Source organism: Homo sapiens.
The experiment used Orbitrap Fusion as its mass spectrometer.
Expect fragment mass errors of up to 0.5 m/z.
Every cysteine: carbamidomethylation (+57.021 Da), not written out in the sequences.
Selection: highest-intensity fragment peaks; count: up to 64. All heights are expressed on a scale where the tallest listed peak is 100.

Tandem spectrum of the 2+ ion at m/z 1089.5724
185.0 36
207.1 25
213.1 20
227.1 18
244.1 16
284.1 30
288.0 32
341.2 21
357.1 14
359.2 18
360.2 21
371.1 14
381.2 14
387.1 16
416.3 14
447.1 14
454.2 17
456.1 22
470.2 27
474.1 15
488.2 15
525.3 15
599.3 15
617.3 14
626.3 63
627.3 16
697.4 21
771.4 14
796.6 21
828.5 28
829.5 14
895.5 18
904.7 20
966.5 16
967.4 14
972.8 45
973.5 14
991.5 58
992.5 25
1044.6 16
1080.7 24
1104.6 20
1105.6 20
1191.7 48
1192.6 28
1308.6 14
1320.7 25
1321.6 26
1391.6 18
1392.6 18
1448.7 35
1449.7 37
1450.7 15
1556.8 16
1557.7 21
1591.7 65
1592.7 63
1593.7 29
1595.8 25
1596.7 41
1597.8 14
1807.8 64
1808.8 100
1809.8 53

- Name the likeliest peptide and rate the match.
  SFK[Label:13C(6)15N(2)]PDFGAESIYGGFLLGVR[Label:13C(6)15N(4)] - 0.99

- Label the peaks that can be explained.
  185.0 y1 | 207.1 a2 | 284.1 y2 | 341.2 y3 | 371.1 b3 | 454.2 y4 | 697.4 y6-NH3 | 771.4 y7 | 828.5 y8 | 829.5 y8 M+1 | 895.5 y17-H2O++ | 904.7 y17++ | 972.8 y18++ | 991.5 y9 | 992.5 y9 M+1 | 1080.7 p-H2O++ | 1104.6 y10 | 1191.7 y11 | 1192.6 y11 M+1 | 1320.7 y12 | 1391.6 y13 | 1392.6 y13 M+1 | 1448.7 y14 | 1449.7 y14 M+1 | 1595.8 y15 | 1807.8 y17

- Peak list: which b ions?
  b3.

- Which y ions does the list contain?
  y1, y2, y3, y4, y7, y8, y9, y10, y11, y12, y13, y14, y15, y17 and y18.

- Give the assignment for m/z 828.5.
  Peak at m/z 828.5, assigned y8: the last 8 residues (GGFLLGVR), charge 1+.

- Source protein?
  Coatomer subunit beta' (COPB2, P35606), residues 423 to 442.